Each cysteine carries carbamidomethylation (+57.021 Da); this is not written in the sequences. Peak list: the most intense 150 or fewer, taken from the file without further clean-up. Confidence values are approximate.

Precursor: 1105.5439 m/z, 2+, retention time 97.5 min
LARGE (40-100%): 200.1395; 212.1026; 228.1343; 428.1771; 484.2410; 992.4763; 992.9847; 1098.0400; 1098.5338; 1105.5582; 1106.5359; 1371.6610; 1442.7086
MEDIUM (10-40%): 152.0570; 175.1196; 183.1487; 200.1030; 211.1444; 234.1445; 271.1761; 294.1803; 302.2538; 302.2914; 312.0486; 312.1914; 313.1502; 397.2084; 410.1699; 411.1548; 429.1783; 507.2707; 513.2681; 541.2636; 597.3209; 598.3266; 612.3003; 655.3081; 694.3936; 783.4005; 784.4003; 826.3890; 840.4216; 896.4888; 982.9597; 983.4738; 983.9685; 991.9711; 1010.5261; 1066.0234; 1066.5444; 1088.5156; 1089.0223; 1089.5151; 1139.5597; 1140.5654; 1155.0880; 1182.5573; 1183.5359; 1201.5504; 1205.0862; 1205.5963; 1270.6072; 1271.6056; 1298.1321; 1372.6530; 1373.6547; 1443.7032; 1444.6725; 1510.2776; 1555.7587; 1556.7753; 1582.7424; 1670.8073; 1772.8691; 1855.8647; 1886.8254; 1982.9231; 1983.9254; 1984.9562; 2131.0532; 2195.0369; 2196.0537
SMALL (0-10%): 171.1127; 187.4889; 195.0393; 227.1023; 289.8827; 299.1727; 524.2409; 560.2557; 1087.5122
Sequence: NIPNTDLATMENLWLSYSK
Assignment confidence: 99%
Chemical formula: C98H152N24O32S | Taxon: Ectocarpus siliculosus | Residues whose order the peaks leave open: N1-I2, P3-T5, S18-K19
Fragment ions: 234.1445 [y2 +SK], 397.2084 [y3 +Y], 484.2410 [y4 +S], 597.3209 [y5 +L], 783.4005 [y6 +W], 896.4888 [y7 +L], 1010.5261 [y8 +N], 1139.5597 [y9 +E], 1270.6072 [y10 +M], 1371.6610 [y11 +T], 1442.7086 [y12 +A], 1555.7587 [y13 +L], 1670.8073 [y14 +D], 1982.9231 [y17 +PNT], 991.9711 [y17^2], 228.1343 [b2 +NI], 655.3081 [b6], 982.9597 [y17-H2O^2], 983.4738 [y17-NH3^2], 1182.5573 [b11-H2O], 1183.5359 [b11-NH3], 200.1395 [a2], 183.1487 [internal IP-CO], 211.1444 [internal IP], 212.1026 [internal PN], 313.1502 [internal PNT], 428.1771 [internal PNTD], 541.2636 [internal PNTDL], 612.3003 [internal PNTDLA], 429.1783 [internal PNTD+i], 598.3266 [y5+i], 784.4003 [y6+i], 983.9685 [y17-NH3^2+i], 992.4763 [y17^2+i], 992.9847 [y17^2+2i], 1140.5654 [y9+i], 1271.6056 [y10+i], 1372.6530 [y11+i], 1373.6547 [y11+2i], 1443.7032 [y12+i], 1556.7753 [y13+i], 1983.9254 [y17+i]

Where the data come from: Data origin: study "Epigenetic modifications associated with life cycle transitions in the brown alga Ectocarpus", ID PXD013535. The sample was sourced from Ectocarpus siliculosus. Recorded for this sample: strain: Ec32; material: histones from isolated nuclei; extract: acid-extracted histones, SDS-PAGE gel band, protease digest. Cleaved with trypsin. Acquisition details: instrument Q Exactive HF-X, fragmentation HCD.